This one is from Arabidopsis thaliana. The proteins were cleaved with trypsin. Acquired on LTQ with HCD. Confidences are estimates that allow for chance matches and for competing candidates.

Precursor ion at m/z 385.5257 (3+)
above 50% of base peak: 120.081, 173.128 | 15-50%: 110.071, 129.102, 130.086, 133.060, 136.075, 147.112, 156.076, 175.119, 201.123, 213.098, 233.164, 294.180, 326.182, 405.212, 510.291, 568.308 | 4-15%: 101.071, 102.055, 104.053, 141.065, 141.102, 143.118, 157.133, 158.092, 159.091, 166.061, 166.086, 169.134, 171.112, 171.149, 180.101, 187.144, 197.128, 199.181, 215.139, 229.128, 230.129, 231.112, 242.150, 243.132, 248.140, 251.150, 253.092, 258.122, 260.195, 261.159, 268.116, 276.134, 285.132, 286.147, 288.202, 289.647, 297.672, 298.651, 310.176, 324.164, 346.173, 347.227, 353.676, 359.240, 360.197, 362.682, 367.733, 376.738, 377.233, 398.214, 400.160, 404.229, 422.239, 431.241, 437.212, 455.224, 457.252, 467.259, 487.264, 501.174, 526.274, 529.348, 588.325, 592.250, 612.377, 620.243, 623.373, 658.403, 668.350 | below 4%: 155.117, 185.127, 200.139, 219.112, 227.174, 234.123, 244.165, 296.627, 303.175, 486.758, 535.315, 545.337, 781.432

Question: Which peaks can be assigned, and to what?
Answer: y1 +K (147.112), y2 +F (294.180), y3 +Q (422.239), y4 +L (535.315), b2 +FH (285.132), b3 +D (400.160), b5 +YG (620.243), y1-18 (129.102), y1-17 (130.086), y3-18 (404.229), y3-17 (405.212), a5 (592.250), imm. Q (101.071), imm. H (110.071), imm. F (120.081), imm. Y (136.075)

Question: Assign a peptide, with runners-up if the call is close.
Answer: FHDYGLQFK
Certainty: firm
Lower-ranked matches: nothing close

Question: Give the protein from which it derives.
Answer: Non-specific phospholipase C5 (NPC5, Q9S816), residues 225 to 233 (other genes whose proteins hold it: 2).

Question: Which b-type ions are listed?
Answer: b2, b3 and b5.

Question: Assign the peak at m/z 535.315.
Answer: m/z 535.315 corresponds to y4, i.e. the last 4 residues (LQFK), charge 1+.

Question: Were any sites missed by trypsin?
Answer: It has none.